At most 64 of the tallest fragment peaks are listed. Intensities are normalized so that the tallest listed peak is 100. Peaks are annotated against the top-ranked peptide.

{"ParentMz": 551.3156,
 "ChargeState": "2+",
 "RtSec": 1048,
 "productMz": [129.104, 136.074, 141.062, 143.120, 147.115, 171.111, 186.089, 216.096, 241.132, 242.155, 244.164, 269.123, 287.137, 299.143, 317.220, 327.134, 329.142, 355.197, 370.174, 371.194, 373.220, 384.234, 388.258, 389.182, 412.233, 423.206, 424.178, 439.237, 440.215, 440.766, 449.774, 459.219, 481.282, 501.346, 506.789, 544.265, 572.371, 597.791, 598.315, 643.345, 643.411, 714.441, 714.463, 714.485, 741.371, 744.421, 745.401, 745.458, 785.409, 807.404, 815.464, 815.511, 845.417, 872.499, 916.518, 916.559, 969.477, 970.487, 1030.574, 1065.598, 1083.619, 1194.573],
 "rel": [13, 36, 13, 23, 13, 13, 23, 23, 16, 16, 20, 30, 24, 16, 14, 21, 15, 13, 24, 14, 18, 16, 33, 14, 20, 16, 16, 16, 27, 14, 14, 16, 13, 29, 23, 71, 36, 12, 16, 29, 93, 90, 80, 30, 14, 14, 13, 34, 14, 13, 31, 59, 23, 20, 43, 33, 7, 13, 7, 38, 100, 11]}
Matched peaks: [(129.104, "y1-H2O"), (147.115, "y1"), (186.089, "b2"), (242.155, "int(LAG)"), (269.123, "b3-H2O"), (287.137, "b3"), (317.220, "y3"), (370.174, "b4-H2O"), (388.258, "y4"), (449.774, "y10-H2O++"), (459.219, "b5"), (501.346, "y5"), (506.789, "y11-H2O++"), (572.371, "y6"), (643.411, "y7"), (714.441, "y8"), (785.409, "b9"), (815.511, "y9"), (916.559, "y10"), (1030.574, "y11")]
Top hit: ANTTAAALAGLK [0.99]
PTMs: none
Formula: C47H84N14O16
Precursor mass error: -2.1 ppm
Intensity explained: 38%
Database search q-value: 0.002

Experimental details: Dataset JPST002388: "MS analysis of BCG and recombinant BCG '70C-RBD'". Sample conditions: organism: Mycobacterium bovis BCG; medium: Sauton medium; extract: SDS-PAGE gel band, in-gel trypsin digest. Proteins were subjected to digestion with trypsin. For these measurements the instrument was TripleTOF 5600.